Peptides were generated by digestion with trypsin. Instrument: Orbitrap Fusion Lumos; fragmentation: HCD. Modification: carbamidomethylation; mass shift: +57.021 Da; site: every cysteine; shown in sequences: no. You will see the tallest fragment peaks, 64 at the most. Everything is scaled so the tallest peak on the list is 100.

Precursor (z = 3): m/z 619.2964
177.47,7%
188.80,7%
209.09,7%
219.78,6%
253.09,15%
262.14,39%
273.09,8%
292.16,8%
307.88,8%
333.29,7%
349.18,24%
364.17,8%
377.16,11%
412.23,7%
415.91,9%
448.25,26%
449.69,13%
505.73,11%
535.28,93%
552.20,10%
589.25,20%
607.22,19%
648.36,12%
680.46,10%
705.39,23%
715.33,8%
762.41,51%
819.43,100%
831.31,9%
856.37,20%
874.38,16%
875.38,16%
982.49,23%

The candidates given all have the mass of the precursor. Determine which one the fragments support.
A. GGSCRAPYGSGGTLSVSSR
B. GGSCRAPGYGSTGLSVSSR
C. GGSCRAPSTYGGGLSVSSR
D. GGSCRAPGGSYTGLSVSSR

The answer is GGSCRAPSTYGGGLSVSSR, option C.

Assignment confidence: 0.99
Matched peaks: 349.18 [y3], 412.23 [internal RAPS], 448.25 [y4], 535.28 [y5], 589.25 [b6], 648.36 [y6], 705.39 [y7], 762.41 [y8], 819.43 [y9], 856.37 [b9-H2O], 874.38 [b9], 982.49 [y10]